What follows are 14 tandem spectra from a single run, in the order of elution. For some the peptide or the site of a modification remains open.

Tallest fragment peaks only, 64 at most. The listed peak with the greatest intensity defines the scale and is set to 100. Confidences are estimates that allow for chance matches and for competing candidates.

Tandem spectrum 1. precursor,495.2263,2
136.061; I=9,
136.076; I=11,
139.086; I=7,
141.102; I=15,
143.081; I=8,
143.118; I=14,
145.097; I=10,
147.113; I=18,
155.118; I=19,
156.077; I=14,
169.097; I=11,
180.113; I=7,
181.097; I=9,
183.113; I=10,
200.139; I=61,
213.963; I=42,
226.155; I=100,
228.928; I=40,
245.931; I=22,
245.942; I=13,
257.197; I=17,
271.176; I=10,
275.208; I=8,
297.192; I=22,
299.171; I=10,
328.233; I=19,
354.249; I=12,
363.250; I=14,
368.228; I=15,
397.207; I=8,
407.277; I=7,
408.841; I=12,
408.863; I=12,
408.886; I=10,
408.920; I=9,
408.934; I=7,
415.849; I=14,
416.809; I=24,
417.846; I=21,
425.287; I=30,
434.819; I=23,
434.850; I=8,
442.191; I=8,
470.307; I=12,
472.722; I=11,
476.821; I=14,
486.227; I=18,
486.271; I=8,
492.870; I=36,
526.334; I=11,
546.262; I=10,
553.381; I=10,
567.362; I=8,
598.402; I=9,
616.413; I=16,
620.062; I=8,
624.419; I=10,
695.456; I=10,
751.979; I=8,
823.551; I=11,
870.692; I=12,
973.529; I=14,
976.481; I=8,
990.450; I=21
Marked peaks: nothing assigned
Peptide: unknown

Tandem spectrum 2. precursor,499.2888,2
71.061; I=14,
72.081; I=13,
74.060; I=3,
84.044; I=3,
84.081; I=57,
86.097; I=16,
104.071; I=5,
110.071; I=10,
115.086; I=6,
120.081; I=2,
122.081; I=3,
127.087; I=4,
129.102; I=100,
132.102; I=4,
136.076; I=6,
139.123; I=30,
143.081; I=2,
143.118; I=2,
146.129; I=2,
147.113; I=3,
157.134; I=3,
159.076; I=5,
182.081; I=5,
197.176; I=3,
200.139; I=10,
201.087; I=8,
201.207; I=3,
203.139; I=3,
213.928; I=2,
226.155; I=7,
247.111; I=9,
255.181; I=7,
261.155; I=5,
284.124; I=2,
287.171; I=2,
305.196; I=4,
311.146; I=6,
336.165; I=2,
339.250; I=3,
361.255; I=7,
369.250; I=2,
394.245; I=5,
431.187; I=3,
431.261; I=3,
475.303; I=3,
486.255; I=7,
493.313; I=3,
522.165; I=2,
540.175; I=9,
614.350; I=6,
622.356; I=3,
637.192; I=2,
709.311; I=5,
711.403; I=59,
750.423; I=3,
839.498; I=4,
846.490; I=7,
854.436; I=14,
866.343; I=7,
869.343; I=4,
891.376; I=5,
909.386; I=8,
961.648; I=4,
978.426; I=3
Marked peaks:
614.35 → y6
711.40 → y7
839.50 → y8
159.08 → b2
287.17 → b3
201.09 → y2-H2O
72.08 → V immonium
84.04 → E-H2O immonium
84.08 → K-NH3 immonium
Peptide: SAKPPAKVEA
Match confidence: 35%

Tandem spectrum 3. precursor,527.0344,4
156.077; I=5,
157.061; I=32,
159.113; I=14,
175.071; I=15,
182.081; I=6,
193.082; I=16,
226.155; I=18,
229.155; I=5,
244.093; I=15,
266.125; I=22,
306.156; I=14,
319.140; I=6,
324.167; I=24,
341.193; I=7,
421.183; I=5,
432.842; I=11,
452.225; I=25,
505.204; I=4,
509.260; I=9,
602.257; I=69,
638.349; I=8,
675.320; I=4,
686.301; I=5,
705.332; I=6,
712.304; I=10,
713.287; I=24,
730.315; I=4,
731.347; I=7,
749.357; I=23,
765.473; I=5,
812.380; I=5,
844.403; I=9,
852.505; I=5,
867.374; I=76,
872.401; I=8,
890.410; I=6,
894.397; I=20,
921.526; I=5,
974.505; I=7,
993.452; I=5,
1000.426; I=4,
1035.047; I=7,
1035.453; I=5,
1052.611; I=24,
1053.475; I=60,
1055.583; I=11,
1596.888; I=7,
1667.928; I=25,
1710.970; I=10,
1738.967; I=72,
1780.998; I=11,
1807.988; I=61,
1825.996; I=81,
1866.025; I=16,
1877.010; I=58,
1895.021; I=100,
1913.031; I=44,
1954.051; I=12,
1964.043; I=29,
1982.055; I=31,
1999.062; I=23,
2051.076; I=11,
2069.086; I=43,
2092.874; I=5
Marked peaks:
193.08 → y2
749.36 → b7
974.51 → b9
1596.89 → b15
1667.93 → b16
1738.97 → b17
1826.00 → b18
1913.03 → b19
638.35 → b19(3+)
175.07 → y2-H2O
731.35 → b7-H2O
1807.99 → b18-H2O
1895.02 → b19-H2O
1982.06 → b20-H2O
1710.97 → a17
Peptide: GFREGTTPKPKRAAVAASSSS
Match confidence: 90%

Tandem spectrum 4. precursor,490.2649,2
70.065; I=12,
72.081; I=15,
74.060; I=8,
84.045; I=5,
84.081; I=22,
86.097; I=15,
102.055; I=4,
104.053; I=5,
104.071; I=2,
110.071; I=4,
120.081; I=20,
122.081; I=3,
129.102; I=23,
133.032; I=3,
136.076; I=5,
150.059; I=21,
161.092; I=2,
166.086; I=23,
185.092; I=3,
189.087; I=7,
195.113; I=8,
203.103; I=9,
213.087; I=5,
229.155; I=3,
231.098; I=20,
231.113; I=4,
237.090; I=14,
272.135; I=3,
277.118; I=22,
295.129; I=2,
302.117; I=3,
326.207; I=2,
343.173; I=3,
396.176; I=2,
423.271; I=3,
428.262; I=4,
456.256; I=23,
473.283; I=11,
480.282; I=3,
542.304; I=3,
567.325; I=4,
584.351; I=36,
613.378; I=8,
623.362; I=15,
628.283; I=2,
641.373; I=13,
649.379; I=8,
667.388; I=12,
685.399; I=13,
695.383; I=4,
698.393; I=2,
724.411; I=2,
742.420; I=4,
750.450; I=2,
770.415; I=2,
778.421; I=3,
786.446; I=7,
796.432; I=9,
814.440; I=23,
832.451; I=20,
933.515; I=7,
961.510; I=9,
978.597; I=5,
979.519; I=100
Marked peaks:
166.09 → y1
295.13 → y2
396.18 → y3
272.14 → b2
343.17 → b3
456.26 → b4
584.35 → b5
685.40 → b6
814.44 → b7
277.12 → y2-H2O
567.33 → b5-NH3
667.39 → b6-H2O
796.43 → b7-H2O
428.26 → a4
786.45 → a7
979.52 → p
74.06 → T immonium
84.05 → E-H2O immonium
84.08 → K-NH3 immonium
86.10 → L/I immonium
102.06 → E immonium
120.08 → F immonium
Peptide: RDALKTEF
Match confidence: 95%

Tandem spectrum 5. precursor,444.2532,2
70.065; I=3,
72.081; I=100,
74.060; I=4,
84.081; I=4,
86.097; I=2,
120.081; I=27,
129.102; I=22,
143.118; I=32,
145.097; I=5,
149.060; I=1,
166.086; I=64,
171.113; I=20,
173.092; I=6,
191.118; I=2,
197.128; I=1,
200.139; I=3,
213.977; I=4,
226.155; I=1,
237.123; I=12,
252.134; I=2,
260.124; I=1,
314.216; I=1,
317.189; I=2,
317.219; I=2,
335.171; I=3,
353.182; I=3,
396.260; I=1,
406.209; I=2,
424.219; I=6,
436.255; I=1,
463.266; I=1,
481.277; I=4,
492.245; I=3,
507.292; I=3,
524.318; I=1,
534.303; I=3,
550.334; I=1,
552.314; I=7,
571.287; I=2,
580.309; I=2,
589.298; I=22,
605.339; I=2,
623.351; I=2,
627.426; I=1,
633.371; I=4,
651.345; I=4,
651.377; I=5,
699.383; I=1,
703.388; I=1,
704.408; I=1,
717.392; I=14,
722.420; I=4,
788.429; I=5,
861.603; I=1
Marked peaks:
166.09 → y1
237.12 → y2
492.25 → y5
589.30 → y6
396.26 → b4
550.33 → b6
651.38 → b7
722.42 → b8
571.29 → y6-H2O
436.26 → b5-NH3
633.37 → b7-H2O
317.19 → b7-H2O(2+)
704.41 → b8-H2O
252.13 → internal PGP
353.18 → internal PGPT
424.22 → internal PGPTA
70.07 → P immonium
74.06 → T immonium
84.08 → K-NH3 immonium
86.10 → L/I immonium
120.08 → F immonium
Peptide: LKGPGPTAF
Match confidence: 35%
Competing matches: LKGPGTPAF (confidence 20%); LGKPGTPAF (confidence 15%)

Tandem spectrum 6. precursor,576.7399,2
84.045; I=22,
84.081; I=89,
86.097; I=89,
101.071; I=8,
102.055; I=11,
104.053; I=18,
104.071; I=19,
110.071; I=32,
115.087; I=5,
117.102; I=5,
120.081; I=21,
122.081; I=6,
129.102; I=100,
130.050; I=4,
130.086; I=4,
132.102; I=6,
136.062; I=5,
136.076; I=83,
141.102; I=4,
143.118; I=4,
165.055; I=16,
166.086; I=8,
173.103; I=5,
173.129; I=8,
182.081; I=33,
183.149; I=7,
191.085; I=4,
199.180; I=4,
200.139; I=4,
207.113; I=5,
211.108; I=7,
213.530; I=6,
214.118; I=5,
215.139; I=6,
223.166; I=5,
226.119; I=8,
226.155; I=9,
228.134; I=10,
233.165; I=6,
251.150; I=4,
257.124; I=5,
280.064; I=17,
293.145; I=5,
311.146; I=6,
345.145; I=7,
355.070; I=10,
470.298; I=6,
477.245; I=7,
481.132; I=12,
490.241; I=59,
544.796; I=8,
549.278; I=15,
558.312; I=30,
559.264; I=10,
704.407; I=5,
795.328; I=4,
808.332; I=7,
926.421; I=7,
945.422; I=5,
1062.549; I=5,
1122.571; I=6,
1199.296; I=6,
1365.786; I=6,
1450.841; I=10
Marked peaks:
182.08 → y1
345.15 → y2
808.33 → b7
191.09 → a2
84.05 → E-H2O immonium
84.08 → K-NH3 immonium
102.06 → E immonium
104.05 → M immonium
136.08 → Y immonium
Peptide: MSKSMENYY
Match confidence: 45%

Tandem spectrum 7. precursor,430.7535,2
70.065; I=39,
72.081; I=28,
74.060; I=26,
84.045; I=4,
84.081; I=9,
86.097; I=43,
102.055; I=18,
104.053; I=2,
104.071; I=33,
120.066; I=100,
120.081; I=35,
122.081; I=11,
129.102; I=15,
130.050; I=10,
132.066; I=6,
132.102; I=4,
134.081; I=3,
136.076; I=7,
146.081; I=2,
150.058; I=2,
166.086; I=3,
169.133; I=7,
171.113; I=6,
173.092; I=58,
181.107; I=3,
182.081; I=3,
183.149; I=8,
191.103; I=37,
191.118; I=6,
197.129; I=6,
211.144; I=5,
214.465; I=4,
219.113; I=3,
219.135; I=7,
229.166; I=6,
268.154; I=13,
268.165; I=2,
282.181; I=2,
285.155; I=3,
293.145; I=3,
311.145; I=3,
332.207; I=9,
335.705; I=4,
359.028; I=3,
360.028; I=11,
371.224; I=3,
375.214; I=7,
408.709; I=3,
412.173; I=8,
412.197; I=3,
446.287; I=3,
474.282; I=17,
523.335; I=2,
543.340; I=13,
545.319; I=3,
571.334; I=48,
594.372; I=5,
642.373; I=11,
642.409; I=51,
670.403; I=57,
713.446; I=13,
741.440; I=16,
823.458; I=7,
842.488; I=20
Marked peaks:
120.07 → y1
191.10 → y2
219.11 → b2
375.21 → b3
474.28 → b4
571.33 → b5
670.40 → b6
335.71 → b6(2+)
741.44 → b7
371.22 → b7(2+)
102.06 → y1-H2O
173.09 → y2-H2O
191.12 → a2
446.29 → a4
543.34 → a5
642.41 → a6
713.45 → a7
169.13 → internal VP-CO
171.11 → internal VA
197.13 → internal VP
268.17 → internal PVA
70.07 → P immonium
72.08 → V immonium
74.06 → T immonium
120.08 → F immonium
Peptide: FARVPVAT
Match confidence: 85%

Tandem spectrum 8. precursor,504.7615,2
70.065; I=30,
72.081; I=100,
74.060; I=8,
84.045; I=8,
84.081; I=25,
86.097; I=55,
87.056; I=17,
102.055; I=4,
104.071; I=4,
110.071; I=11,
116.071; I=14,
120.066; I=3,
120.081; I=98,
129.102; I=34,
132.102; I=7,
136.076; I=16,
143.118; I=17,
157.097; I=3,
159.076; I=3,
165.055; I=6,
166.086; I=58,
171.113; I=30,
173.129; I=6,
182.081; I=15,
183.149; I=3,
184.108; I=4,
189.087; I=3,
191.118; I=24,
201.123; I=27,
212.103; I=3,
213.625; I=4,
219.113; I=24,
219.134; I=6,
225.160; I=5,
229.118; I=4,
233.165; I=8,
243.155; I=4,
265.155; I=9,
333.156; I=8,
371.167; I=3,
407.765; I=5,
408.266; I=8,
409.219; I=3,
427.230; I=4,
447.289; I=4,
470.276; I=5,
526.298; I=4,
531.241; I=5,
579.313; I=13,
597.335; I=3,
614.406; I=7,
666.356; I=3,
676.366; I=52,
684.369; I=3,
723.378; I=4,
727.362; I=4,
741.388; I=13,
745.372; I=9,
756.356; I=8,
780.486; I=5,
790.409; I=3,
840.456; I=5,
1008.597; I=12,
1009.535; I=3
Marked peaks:
120.07 → y1
579.31 → y5
676.37 → y6
790.41 → y7
219.11 → b2
333.16 → b3
102.06 → y1-H2O
189.09 → y2-H2O
191.12 → a2
470.28 → internal PPFK
70.07 → P immonium
74.06 → T immonium
84.08 → K-NH3 immonium
87.06 → N immonium
120.08 → F immonium
Peptide: FANPPFKST
Match confidence: 75%

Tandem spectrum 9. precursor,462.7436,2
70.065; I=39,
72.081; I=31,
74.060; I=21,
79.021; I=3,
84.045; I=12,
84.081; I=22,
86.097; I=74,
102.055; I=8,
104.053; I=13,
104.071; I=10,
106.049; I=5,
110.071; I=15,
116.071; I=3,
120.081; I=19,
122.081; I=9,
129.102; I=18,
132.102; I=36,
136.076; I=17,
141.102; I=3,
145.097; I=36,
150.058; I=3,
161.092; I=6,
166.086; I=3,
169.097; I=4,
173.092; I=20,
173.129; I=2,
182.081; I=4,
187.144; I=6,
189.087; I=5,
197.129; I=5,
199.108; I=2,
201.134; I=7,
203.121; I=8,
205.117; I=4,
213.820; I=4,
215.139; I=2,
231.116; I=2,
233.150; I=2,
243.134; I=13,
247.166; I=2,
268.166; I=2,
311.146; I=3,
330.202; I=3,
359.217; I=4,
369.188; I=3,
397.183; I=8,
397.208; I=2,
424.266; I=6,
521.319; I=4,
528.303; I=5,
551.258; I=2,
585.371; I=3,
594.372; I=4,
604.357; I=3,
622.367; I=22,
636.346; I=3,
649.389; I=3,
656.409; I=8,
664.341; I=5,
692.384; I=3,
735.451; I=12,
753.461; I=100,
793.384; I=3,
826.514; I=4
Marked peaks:
132.10 → y1
528.30 → y5
189.09 → b2
397.18 → b4
551.26 → b6
664.34 → b7
793.38 → b8
243.13 → y2-H2O
74.06 → a1
161.09 → a2
369.19 → a4
636.35 → a7
268.17 → internal PGL
397.21 → internal PGLE
70.07 → P immonium
84.05 → E-H2O immonium
86.10 → L/I immonium
102.06 → E immonium
110.07 → H immonium
Peptide: TSAHPGLEL
Match confidence: 80%
Probably mixed in: TAPARVPTL, 2+, precursor 463.28. Ions: b2 173.09, y2 233.15, y3 330.20, y5 585.37, y6 656.41, y7 753.46

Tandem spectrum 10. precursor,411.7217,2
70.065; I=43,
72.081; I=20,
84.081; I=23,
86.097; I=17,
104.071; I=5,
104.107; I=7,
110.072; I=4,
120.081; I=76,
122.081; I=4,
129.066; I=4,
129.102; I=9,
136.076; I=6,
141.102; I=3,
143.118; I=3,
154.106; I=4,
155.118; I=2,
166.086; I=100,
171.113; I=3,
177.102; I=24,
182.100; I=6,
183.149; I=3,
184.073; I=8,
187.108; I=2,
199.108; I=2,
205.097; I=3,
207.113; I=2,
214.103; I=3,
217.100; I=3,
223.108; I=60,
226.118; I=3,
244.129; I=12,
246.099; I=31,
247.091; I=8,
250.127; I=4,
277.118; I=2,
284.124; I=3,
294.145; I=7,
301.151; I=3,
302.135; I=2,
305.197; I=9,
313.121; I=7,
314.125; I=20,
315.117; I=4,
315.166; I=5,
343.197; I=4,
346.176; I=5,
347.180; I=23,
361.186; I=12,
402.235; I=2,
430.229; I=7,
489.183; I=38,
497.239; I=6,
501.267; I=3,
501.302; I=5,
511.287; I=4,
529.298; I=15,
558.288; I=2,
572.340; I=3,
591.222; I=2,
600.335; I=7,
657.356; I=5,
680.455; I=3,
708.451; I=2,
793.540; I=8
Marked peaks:
166.09 → y1
223.11 → y2
294.15 → y3
244.13 → b2
430.23 → b4
529.30 → b5
600.34 → b6
657.36 → b7
205.10 → y2-H2O
226.12 → b2-H2O
511.29 → b5-H2O
402.24 → a4
501.30 → a5
572.34 → a6
129.07 → internal AG
143.12 → internal VA-CO
171.11 → internal VA
187.11 → internal SV
284.12 → internal DSV-H2O
302.14 → internal DSV
72.08 → V immonium
84.08 → K-NH3 immonium
120.08 → F immonium
Peptide: KDSVVAGF
Match confidence: 85%

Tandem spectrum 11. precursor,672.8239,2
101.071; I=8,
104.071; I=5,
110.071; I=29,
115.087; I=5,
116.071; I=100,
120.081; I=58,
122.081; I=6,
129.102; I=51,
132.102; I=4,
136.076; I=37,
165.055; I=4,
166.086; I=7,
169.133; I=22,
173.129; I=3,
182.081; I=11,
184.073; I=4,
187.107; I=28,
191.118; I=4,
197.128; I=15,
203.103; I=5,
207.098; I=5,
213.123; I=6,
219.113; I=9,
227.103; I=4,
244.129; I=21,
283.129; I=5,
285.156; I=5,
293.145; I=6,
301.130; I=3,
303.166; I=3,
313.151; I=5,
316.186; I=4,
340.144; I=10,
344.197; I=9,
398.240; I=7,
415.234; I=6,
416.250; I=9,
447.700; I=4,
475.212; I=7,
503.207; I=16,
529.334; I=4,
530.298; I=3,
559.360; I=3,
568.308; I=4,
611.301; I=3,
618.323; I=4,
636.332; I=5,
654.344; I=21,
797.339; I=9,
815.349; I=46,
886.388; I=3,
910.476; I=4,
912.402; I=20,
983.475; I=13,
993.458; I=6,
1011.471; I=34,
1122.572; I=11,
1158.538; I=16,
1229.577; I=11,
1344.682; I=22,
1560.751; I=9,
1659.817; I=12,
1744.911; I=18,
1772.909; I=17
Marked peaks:
116.07 → y1
187.11 → y2
530.30 → y5
340.14 → b3
503.21 → b4
815.35 → b7
912.40 → b8
1011.47 → b9
1158.54 → b10
1229.58 → b11
415.23 → y4-H2O
797.34 → b7-H2O
447.70 → b8-H2O(2+)
993.46 → b9-H2O
475.21 → a4
983.48 → a9
169.13 → internal PV-CO
191.12 → internal FA-CO
197.13 → internal PV
219.11 → internal FA
301.13 → internal HY
313.15 → internal PSQ
344.20 → internal PVF
101.07 → Q immonium
110.07 → H immonium
120.08 → F immonium
136.08 → Y immonium
Peptide: MAHYPSQPVFAP
Match confidence: 98%

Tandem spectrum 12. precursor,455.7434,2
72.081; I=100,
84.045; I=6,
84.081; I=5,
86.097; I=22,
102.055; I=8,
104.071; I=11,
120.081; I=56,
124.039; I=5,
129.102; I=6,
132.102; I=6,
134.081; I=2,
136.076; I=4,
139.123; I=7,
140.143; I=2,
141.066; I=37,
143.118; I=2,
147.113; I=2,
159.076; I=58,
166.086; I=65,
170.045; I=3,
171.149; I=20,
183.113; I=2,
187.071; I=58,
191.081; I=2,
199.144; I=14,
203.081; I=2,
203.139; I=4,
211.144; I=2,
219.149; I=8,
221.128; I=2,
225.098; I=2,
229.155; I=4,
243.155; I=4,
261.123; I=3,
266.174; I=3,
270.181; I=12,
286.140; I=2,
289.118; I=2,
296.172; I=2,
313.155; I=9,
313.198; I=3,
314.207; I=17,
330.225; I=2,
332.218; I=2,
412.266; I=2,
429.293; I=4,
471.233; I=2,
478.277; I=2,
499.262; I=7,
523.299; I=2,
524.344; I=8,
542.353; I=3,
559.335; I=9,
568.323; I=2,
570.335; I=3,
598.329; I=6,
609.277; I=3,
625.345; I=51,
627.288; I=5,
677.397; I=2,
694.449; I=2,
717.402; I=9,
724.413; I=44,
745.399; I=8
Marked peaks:
166.09 → y1
313.16 → y2
568.32 → y4
625.35 → y5
724.41 → y6
187.07 → b2
286.14 → b3
499.26 → b5
598.33 → b6
745.40 → b7
159.08 → a2
570.34 → a6
717.40 → a7
313.20 → internal VGR
412.27 → internal VGRV
72.08 → V immonium
84.05 → E-H2O immonium
102.06 → E immonium
120.08 → F immonium
Peptide: GEVGRVFF
Match confidence: 95%

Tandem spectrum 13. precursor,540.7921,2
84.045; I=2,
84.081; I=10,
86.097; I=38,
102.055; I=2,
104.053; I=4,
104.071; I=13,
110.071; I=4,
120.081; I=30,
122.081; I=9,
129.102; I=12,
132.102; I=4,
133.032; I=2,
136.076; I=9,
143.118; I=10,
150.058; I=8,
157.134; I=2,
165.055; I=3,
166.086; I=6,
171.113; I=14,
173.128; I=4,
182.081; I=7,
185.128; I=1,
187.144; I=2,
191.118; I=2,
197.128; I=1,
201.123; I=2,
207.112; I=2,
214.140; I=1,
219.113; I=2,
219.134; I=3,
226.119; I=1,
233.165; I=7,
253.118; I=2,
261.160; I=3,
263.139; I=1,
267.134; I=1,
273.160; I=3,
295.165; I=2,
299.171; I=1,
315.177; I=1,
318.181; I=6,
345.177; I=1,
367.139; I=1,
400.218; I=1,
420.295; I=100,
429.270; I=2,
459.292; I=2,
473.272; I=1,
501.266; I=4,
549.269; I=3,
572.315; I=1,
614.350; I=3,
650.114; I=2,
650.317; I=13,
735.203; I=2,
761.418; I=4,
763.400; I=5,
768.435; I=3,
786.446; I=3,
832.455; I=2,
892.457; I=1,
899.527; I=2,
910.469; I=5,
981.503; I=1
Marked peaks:
150.06 → y1
549.27 → y5
650.32 → y6
763.40 → y7
910.47 → y8
981.50 → y9
171.11 → b2
318.18 → b3
832.46 → b8
892.46 → y8-H2O
143.12 → a2
345.18 → internal TKD
400.22 → internal KDGV
84.08 → K-NH3 immonium
86.10 → L/I immonium
104.05 → M immonium
120.08 → F immonium
Peptide: VAFLTKDGVM
Match confidence: 99%

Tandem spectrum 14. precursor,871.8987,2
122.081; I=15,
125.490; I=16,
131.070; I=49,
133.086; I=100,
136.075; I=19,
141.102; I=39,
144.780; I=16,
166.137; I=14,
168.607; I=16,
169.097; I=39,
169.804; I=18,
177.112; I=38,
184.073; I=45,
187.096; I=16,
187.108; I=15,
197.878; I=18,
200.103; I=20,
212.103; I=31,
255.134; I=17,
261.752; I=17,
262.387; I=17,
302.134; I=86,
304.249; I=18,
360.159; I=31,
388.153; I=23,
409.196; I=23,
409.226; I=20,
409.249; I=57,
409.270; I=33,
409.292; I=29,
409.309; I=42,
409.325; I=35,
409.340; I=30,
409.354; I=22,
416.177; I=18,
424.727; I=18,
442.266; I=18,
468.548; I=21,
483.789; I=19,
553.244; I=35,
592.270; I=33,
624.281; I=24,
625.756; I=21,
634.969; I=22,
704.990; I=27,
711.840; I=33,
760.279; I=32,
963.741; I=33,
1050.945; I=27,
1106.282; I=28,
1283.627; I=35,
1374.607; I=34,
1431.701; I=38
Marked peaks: nothing assigned
Peptide: unknown

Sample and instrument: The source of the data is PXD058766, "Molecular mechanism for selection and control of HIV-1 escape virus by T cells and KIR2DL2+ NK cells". The study's record names Homo sapiens and Human immunodeficiency virus 1. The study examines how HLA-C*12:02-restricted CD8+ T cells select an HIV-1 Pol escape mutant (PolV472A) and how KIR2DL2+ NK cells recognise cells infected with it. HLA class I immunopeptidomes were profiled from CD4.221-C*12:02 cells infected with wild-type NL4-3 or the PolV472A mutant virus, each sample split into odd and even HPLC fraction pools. Experimental condition: strain: CD4.221-C*12:02; material: B lymphoblastoid cells; treatment: HIV-1 NL4-3 PolV472A infection; genotype: virus Pol V472A mutant; time: 3 days post infection; extract: HLA class I peptides (W6/32 immunoprecipitation); fraction: odd fraction pool. Protease treatment was omitted before the peptides were measured. The experiment used Q Exactive HF as its mass spectrometer.